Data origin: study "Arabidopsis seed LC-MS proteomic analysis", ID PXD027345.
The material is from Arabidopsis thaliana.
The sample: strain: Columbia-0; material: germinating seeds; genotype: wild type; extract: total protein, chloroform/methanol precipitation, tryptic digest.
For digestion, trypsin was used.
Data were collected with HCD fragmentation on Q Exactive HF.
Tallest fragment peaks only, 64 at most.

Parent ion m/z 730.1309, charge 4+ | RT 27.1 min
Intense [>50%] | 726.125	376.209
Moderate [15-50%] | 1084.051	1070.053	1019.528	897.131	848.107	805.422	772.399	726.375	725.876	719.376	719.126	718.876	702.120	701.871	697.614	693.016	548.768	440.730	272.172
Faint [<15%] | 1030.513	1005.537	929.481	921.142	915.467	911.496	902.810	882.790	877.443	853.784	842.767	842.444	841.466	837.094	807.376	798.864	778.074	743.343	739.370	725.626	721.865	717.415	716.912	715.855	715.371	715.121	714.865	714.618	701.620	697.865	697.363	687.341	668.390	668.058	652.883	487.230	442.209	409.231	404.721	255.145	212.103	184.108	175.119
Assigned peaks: 175.119 y1 +R, 272.172 y2 +P, 409.231 y3 +H, 376.209 y5 2+ +WR, 440.730 y6 2+ +E, 548.768 y8 2+ +SE, 743.343 y11 2+ +PYE, 807.376 y12 2+ +Q, 693.016 y16 3+, 778.074 y18 3+ +VR, 853.784 y20 3+ +QV, 902.810 y21 3+ +F, 701.620 y22 4+ +P, 212.103 b2 +[Carbamidomethyl]-GP, 487.230 b4 +FQ, 841.466 b7 +VVR, 652.883 b11 2+, 716.912 b12 2+ +Q, 911.496 b15 2+ +PYE, 1019.528 b17 2+ +SE, 1084.051 b18 2+ +E, 837.094 b20 3+ +WR, 882.790 b21 3+ +H, 255.145 y2-NH3, 798.864 y12-NH3 2+, 1030.513 y16-NH3 2+, 184.108 a2, 725.626 parent-H2O 4+, 725.876 parent-NH3 4+, 701.871 y22 4+ isotope, 702.120 y22 4+ 2nd isotope, 717.415 b12 2+ isotope, 726.125 parent-NH3 4+ isotope, 726.375 parent-NH3 4+ 2nd isotope
Candidates, best first:
#1 [Carbamidomethyl]-GPFQVVRPPLRQPYESEEWRHPR (moderate, 70%)
Measured neutral mass: 2916.494 Da